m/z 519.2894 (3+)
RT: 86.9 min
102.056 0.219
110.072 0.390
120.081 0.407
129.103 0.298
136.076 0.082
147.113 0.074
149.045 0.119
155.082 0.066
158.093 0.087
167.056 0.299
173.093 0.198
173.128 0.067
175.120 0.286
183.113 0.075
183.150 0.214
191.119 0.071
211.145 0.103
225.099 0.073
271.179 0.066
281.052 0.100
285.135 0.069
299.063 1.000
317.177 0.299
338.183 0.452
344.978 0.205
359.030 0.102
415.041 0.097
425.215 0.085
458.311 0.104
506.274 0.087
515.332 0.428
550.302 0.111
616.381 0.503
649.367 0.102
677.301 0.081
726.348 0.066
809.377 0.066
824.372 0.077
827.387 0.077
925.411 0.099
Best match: SLHSVSDTLTGGLLR
Reliability: firm, 99%
Other candidates: none
Elemental formula: C66H114N20O23; Calculated monoisotopic mass: 1554.8366 Da; Precursor mass error: +6.3 ppm; Bond coverage: 8 of 14; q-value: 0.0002; Source protein: Uncharacterized protein (HMPREF9195_01999, A0AA87TE66); Residues: 148-162; Observed mass: 1554.846 Da; Stretches of unproven order: S1-H3, V5-D7, G12-L14
Assigned peaks:
y6: 616.38
b3: 338.18
y5: 515.33
imm. H: 110.07
y1: 175.12
y4: 458.31
b5-H2O: 506.27
y1-NH3: 158.09
b4: 425.22
b8: 827.39
b2-H2O: 183.11
a2: 173.13
b7: 726.35
y2-NH3: 271.18
b8-H2O: 809.38

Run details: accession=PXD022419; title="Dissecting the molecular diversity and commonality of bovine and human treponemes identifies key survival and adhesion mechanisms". The enzyme used for digestion was trypsin. Instrument: Q Exactive.